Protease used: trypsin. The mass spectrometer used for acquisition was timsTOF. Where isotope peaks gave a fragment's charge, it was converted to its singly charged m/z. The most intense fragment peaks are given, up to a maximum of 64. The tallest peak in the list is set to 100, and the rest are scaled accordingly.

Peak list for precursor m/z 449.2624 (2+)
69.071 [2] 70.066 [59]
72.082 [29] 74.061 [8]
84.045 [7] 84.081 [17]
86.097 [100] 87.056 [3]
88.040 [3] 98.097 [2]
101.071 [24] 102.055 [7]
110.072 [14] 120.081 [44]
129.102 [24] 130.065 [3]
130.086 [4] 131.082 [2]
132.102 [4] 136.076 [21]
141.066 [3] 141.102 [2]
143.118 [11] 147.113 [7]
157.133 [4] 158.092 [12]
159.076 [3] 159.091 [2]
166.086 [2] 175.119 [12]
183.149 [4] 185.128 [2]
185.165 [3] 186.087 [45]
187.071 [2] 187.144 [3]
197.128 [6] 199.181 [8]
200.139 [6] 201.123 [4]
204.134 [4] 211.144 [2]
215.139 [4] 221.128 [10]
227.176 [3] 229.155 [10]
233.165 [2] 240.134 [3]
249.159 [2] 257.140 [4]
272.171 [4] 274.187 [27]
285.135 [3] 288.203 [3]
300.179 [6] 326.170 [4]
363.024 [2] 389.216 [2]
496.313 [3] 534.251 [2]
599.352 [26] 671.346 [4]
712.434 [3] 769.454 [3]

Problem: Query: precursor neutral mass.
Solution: 896.510 Da; that is (m/z − 1.00728) times 2.

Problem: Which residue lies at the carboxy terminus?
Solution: R (arginine).

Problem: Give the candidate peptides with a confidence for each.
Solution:
1) [Carbamidomethyl]-AGLPIDVR, probable

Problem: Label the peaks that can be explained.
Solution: 70.066 -> immonium P | 72.082 -> immonium V | 86.097 -> immonium L/I | 88.040 -> immonium D | 101.071 -> a1 | 158.092 -> a2 | 175.119 -> y1 | 183.149 -> internal LP-CO | 186.087 -> b2 | 211.144 -> internal LP | 274.187 -> y2 | 300.179 -> y5²⁺ | 326.170 -> internal PID | 389.216 -> y3 | 599.352 -> y5 | 712.434 -> y6 | 769.454 -> y7